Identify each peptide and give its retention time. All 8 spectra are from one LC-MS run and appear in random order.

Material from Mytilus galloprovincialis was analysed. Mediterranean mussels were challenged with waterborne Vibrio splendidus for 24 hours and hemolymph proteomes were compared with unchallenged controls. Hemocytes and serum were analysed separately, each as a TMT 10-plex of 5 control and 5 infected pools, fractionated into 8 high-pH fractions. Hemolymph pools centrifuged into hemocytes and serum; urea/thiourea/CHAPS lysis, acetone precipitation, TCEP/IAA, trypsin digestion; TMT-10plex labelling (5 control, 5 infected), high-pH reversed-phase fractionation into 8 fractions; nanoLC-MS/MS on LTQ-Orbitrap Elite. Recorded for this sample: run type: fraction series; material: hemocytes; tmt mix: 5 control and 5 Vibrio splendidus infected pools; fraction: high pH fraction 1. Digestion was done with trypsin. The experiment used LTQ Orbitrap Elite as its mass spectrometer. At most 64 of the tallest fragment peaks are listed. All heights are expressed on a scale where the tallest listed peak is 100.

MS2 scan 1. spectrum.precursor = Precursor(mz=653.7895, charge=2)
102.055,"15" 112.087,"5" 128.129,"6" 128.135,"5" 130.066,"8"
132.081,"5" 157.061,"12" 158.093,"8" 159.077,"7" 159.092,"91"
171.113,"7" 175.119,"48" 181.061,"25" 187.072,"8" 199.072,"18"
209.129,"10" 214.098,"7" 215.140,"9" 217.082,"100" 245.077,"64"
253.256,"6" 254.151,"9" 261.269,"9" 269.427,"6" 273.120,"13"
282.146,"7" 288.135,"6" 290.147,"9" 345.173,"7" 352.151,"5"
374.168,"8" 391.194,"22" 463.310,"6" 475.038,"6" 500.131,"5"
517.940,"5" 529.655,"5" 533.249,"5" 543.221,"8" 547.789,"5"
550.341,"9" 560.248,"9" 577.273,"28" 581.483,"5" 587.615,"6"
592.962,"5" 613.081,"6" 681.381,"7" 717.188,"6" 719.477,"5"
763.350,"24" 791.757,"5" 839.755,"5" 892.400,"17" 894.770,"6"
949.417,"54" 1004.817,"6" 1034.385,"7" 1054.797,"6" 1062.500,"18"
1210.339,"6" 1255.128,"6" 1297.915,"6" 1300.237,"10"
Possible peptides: {"DELGEWWTDR": "confident"}
Assigned peaks: imm E = 102.055, imm R-NH3 = 112.087, y1-NH3 = 158.093, int. GE-CO = 159.077, imm W = 159.092, int. LG = 171.113, y1 = 175.119, int. GE = 187.072, a2 = 217.082, b2 = 245.077, y2-NH3 = 273.120, int. WT = 288.135, y2 = 290.147, y3-NH3 = 374.168, y3 = 391.194, y4-NH3 = 560.248, y4 = 577.273, y5 = 763.350, y6 = 892.400, y7 = 949.417, y8 = 1062.500
Recorded at 139.9 min

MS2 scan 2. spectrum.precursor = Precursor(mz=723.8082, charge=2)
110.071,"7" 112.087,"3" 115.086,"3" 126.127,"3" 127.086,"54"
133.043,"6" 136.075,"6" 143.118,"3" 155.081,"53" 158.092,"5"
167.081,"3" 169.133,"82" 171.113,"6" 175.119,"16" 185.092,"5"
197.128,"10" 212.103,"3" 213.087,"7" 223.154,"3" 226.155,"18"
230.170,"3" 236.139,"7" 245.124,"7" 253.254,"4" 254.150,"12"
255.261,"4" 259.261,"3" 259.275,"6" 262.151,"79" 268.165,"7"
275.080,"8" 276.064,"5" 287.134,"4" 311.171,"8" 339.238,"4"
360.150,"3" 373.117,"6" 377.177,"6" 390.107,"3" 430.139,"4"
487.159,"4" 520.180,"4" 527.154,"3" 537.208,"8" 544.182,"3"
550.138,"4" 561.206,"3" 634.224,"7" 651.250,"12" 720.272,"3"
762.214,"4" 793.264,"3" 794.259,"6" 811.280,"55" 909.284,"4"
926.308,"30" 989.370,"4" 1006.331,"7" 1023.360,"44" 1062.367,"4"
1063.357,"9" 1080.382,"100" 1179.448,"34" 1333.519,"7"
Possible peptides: {"IGPVGPDC(+57.02)NC(+57.02)DSR": "confident"}
Assigned peaks: imm R-NH3 = 112.087, int. GP-CO = 127.086, imm C(cam) = 133.043, a2 = 143.118, int. GP = 155.081, y1-NH3 = 158.092, int. PV-CO = 169.133, b2 = 171.113, y1 = 175.119, int. PD-CO = 185.092, int. PV = 197.128, int. PD = 213.087, y2-NH3 = 245.124, int. GPV = 254.150, y2 = 262.151, b3 = 268.165, int. C(+57.02)N = 275.080, int. DC(+57.02) = 276.064, int. GPVG = 311.171, y3-NH3 = 360.150, int. PDC(+57.02) = 373.117, y3 = 377.177, int. DC(+57.02)N = 390.107, int. GPDC(+57.02) = 430.139, int. PDC(+57.02)N = 487.159, y4-NH3 = 520.180, y4 = 537.208, int. DC(+57.02)NC(+57.02) = 550.138, y5-NH3 = 634.224, y5 = 651.250, int. PDC(+57.02)NC(+57.02)D = 762.214, y6-H2O = 793.264, y6-NH3 = 794.259, y6 = 811.280, y7-NH3 = 909.284, y7 = 926.308, y8-NH3 = 1006.331, y8 = 1023.360, y9-H2O = 1062.367, y9-NH3 = 1063.357, y9 = 1080.382, y10 = 1179.448, y12 = 1333.519
Recorded at 61.6 min

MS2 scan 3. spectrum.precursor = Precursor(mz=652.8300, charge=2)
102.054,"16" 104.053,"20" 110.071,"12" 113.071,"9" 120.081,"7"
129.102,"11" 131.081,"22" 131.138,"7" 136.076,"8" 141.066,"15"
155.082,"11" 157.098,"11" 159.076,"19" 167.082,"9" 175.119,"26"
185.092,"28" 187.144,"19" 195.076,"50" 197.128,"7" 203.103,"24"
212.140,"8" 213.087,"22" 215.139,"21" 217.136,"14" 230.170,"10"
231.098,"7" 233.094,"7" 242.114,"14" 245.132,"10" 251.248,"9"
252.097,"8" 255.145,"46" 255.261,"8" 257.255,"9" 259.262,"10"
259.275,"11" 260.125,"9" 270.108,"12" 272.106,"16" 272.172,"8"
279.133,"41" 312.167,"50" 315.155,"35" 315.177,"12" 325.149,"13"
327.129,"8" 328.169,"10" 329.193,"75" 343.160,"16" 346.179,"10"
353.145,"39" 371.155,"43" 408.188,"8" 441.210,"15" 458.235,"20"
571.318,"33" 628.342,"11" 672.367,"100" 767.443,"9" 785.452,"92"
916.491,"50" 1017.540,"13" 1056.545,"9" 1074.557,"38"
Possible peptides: {"ETGTMLTIEGPR": "confident"}
Assigned peaks: a1 = 102.054, imm M = 104.053, int. TG-CO = 131.081, int. TG-H2O = 141.066, int. GP = 155.082, int. TG = 159.076, y1 = 175.119, int. LT-CO = 187.144, int. LT-H2O = 197.128, a2 = 203.103, b2-H2O = 213.087, int. LT = 215.139, int. ML-CO = 217.136, b2 = 231.098, int. TM = 233.094, int. ML = 245.132, y2-NH3 = 255.145, a3 = 260.125, b3-H2O = 270.108, y2 = 272.172, y3-NH3 = 312.167, int. TML-H2O = 328.169, y3 = 329.193, int. TML = 346.179, b4-H2O = 371.155, y4-NH3 = 441.210, y4 = 458.235, y5 = 571.318, y6 = 672.367, y7-H2O = 767.443, y7 = 785.452, y8 = 916.491, y9 = 1017.540, y10-H2O = 1056.545, y10 = 1074.557
Recorded at 96.6 min

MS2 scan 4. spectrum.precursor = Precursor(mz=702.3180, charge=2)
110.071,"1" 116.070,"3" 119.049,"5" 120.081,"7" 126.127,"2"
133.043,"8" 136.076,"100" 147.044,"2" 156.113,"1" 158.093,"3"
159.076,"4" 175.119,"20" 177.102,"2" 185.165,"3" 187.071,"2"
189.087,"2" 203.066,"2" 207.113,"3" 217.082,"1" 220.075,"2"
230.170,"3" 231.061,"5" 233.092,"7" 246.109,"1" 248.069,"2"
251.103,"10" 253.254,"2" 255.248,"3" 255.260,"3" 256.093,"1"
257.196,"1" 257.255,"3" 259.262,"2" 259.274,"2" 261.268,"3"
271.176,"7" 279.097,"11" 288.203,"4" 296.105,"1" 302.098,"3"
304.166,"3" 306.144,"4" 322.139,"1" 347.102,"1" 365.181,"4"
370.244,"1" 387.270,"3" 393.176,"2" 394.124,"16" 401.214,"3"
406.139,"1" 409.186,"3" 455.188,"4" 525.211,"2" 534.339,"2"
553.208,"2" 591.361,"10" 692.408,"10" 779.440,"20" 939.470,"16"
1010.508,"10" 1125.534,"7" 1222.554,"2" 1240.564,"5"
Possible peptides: {"YDDAC(+57.02)STGFVIR": "confident"}
Assigned peaks: imm F = 120.081, imm C(cam) = 133.043, imm Y = 136.076, y1-NH3 = 158.093, int. TG = 159.076, y1 = 175.119, int. DA = 187.071, int. ST = 189.087, int. DD-CO = 203.066, int. C(+57.02)S-CO = 220.075, int. DD = 231.061, int. STG = 246.109, int. C(+57.02)S = 248.069, a2 = 251.103, y2-NH3 = 271.176, b2 = 279.097, y2 = 288.203, int. DDA = 302.098, int. GFV = 304.166, int. TGF = 306.144, int. DAC(+57.02) = 347.102, y3-NH3 = 370.244, y3 = 387.270, int. STGF = 393.176, b3 = 394.124, int. C(+57.02)STG = 406.139, y4 = 534.339, y5 = 591.361, y6 = 692.408, y7 = 779.440, y8 = 939.470, y9 = 1010.508, y10 = 1125.534, y11-H2O = 1222.554, y11 = 1240.564
Recorded at 99.1 min

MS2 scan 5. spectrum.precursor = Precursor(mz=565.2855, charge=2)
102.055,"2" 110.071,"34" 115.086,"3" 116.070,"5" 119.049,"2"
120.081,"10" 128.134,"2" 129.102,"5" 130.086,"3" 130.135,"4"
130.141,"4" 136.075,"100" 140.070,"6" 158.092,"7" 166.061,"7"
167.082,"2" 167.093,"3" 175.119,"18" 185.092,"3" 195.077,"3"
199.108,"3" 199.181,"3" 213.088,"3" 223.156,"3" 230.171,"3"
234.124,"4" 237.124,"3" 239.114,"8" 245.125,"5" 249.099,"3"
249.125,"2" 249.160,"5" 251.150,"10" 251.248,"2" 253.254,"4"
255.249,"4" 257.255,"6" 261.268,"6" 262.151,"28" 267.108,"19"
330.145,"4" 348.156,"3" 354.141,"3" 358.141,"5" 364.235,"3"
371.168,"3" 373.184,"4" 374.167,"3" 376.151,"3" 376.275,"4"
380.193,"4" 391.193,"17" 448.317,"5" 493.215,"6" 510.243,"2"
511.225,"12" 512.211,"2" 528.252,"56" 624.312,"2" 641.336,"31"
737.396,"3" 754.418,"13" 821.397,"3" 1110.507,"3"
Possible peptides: {"(-17.03)-QTYLIHESR": "confident"}
Assigned peaks: imm E = 102.055, imm H = 110.071, imm Y = 136.075, y1-NH3 = 158.092, y1 = 175.119, a2 = 185.092, b2-H2O = 195.077, b2 = 213.088, int. IH-CO = 223.156, int. HE-CO = 239.114, y2-NH3 = 245.125, int. HE-H2O = 249.099, int. IH = 251.150, y2 = 262.151, int. HE = 267.108, a3 = 348.156, int. HES = 354.141, b3-H2O = 358.141, int. LIH = 364.235, y3-H2O = 373.184, y3-NH3 = 374.167, b3 = 376.151, int. IHE = 380.193, y3 = 391.193, y4-H2O = 510.243, y4-NH3 = 511.225, y4 = 528.252, y5-NH3 = 624.312, y5 = 641.336, y6-NH3 = 737.396, y6 = 754.418
Recorded at 80.5 min

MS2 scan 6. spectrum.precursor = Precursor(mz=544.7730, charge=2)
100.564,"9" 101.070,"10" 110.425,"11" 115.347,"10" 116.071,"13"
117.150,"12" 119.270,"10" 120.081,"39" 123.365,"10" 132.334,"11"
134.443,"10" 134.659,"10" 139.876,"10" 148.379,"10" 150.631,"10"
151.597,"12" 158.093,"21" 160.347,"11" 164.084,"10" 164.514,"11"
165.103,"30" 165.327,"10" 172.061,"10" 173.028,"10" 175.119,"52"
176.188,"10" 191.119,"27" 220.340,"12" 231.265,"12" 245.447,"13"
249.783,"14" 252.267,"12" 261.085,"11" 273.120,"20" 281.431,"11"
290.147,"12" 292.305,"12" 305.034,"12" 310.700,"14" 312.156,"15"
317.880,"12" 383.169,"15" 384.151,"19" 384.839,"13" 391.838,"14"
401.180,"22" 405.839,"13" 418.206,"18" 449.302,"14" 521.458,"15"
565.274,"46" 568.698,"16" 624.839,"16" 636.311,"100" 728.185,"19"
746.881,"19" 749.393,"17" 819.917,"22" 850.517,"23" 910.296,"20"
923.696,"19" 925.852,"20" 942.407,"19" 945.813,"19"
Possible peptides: {"(-17.03)-QDIIAFQDR": "confident"}
Assigned peaks: imm Q = 101.070, imm F = 120.081, y1-NH3 = 158.093, y1 = 175.119, y2-NH3 = 273.120, y2 = 290.147, a3 = 312.156, y3-NH3 = 401.180, y3 = 418.206, y4 = 565.274, y5 = 636.311, y6 = 749.393
Recorded at 133.5 min

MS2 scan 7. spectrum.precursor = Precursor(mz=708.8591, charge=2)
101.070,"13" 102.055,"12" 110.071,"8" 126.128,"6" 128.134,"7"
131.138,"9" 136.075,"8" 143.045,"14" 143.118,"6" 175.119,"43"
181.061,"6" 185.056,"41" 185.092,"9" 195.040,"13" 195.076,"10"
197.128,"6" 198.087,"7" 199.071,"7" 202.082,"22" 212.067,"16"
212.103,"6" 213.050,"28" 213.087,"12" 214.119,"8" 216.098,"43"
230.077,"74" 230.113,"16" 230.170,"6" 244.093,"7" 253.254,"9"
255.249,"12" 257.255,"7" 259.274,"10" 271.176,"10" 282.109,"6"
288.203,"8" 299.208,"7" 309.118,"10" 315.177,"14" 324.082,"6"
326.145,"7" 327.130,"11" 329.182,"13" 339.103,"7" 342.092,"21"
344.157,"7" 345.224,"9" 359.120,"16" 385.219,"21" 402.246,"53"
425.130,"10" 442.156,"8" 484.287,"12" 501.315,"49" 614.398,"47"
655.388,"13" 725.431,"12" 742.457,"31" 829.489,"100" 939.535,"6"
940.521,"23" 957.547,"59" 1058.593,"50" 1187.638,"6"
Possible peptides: {"DNETQSQIVGGLR": "confident"}
Assigned peaks: imm Q = 101.070, imm E = 102.055, y1 = 175.119, int. QS-H2O = 198.087, a2 = 202.082, b2-H2O = 212.067, int. TQ-H2O = 212.103, b2-NH3 = 213.050, int. VGG = 214.119, int. QS = 216.098, b2 = 230.077, int. TQ = 230.113, int. NE = 244.093, y2-NH3 = 271.176, y2 = 288.203, int. QSQ-H2O = 326.145, int. SQI = 329.182, b3-NH3 = 342.092, int. QSQ = 344.157, y3 = 345.224, b3 = 359.120, y4-NH3 = 385.219, y4 = 402.246, b4-H2O = 442.156, y5-NH3 = 484.287, y5 = 501.315, y6 = 614.398, y7-NH3 = 725.431, y7 = 742.457, y8 = 829.489, y9-H2O = 939.535, y9-NH3 = 940.521, y9 = 957.547, y10 = 1058.593, y11 = 1187.638
Recorded at 86.4 min

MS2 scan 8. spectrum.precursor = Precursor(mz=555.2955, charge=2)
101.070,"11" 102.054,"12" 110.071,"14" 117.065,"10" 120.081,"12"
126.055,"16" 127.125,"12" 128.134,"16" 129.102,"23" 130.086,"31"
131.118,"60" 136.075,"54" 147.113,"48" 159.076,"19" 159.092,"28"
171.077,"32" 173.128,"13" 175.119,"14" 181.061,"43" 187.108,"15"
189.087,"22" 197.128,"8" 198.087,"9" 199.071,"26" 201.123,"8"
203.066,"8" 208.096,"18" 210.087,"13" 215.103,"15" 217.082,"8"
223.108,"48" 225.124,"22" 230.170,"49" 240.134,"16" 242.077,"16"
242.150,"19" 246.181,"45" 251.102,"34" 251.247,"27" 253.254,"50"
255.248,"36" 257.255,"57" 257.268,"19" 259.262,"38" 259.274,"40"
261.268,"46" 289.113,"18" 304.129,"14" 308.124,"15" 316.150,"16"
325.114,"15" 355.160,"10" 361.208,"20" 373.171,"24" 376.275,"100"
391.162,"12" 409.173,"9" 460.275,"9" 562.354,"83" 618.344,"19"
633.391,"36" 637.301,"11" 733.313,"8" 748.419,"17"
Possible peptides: {"LQSYGTVDVK": "confident"}
Assigned peaks: imm Q = 101.070, y1-H2O = 129.102, y1-NH3 = 130.086, imm Y = 136.075, y1 = 147.113, b2-NH3 = 225.124, b2 = 242.150, y2 = 246.181, y3 = 361.208, y4 = 460.275, y6 = 618.344
Recorded at 68.3 min